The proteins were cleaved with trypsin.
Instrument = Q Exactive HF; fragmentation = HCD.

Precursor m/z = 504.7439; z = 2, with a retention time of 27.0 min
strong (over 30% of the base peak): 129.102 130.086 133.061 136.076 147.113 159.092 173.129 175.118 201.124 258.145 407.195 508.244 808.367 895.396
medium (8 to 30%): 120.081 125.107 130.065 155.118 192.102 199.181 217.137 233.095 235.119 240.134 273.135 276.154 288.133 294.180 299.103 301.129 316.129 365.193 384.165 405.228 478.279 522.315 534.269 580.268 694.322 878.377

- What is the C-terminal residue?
  That is lysine (K).

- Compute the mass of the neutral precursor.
  Applying (m/z − 1.00728) × 2 yields 1007.473 Da.

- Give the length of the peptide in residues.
  Peptide length = 8 residues.

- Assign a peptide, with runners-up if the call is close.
  LSNWTMEK [secure, 99%]

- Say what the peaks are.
  147.113: y1 +K, 276.154: y2 +E, 407.195: y3 +M, 508.244: y4 +T, 694.322: y5 +W, 808.367: y6 +N, 895.396: y7 +S, 201.124: b2 +LS, 129.102: y1-H2O, 130.086: y1-NH3, 258.145: y2-H2O, 878.377: y7-NH3, 173.129: a2, 233.095: internal TM, 273.135: internal NW-CO, 288.133: internal WT, 301.129: internal NW, 159.092: immonium W

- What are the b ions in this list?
  b2.

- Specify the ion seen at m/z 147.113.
  Ion y1 is the peak at m/z 147.113: the last residue (K), charge 1+.

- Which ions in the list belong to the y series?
  y1, y2, y3, y4, y5, y6 and y7.

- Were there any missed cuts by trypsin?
  Zero.